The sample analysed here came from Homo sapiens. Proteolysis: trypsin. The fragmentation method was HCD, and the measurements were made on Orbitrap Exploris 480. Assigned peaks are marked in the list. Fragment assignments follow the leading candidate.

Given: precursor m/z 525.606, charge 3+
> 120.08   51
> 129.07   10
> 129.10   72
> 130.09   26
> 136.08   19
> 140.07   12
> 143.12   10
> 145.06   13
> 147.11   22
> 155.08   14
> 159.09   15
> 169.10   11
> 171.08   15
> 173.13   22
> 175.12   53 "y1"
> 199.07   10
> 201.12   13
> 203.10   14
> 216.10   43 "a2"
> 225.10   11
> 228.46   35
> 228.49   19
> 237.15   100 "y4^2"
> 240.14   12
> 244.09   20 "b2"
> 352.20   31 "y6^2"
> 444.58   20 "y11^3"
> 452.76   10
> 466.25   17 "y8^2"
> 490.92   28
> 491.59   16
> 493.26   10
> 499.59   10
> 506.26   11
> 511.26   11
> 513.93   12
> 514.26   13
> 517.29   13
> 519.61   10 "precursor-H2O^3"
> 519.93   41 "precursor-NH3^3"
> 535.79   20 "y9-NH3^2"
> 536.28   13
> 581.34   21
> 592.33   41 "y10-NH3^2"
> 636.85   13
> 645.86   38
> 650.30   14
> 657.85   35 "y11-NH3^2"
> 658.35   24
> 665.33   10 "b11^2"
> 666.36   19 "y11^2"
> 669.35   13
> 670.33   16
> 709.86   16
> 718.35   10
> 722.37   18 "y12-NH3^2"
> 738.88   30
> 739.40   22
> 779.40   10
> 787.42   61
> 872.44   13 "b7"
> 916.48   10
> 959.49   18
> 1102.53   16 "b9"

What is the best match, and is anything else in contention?
NEMLRVETEARAR, probability 0.99